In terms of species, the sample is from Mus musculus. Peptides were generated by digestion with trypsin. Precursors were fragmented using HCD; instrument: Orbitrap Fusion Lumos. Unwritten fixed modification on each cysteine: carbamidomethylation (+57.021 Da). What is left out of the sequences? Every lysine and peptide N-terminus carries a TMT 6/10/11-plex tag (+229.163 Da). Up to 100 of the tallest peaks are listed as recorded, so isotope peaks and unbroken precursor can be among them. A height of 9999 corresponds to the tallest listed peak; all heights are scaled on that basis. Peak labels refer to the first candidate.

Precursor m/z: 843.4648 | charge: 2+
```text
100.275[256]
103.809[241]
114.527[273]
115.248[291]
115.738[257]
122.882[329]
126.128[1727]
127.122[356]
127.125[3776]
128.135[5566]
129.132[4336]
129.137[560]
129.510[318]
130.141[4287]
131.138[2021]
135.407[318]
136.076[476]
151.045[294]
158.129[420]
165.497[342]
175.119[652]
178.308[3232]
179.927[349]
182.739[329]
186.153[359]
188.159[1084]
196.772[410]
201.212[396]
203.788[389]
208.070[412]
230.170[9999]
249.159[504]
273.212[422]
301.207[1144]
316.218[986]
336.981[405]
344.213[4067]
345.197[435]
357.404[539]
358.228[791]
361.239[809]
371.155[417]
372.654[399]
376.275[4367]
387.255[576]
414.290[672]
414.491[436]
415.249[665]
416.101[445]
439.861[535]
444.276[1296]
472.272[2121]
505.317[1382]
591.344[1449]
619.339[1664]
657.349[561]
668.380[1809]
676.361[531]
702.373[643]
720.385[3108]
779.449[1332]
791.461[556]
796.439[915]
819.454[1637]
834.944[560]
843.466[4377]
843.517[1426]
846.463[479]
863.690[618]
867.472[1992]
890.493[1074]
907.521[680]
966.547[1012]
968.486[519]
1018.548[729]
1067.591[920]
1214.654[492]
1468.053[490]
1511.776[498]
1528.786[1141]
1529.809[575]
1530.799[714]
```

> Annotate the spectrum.
y1 +K at 376.275; y2 +E at 505.317; y3 +Y at 668.380; y4 +Q at 796.439; y5 +A at 867.472; y6 +V at 966.547; y7 +T at 1067.591; y8 +F at 1214.654; b1 +N at 344.213; b2 +Q at 472.272; b3 +F at 619.339; b4 +T at 720.385; b5 +V at 819.454; b6 +A at 890.493; b7 +Q at 1018.548; b4-H2O at 702.373; a1 at 316.218; a2 at 444.276; a3 at 591.344; a5 at 791.461; parent-NH3(2+) at 834.944; parent(2+) at 843.466; imm. Y at 136.076; tag ion at 230.170; reporter at 126.128; reporter at 127.122; reporter at 127.125; reporter at 128.135; reporter at 129.132; reporter at 129.137; reporter at 130.141; reporter at 131.138

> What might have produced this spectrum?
{"NQFTVAQYEK": "99%"}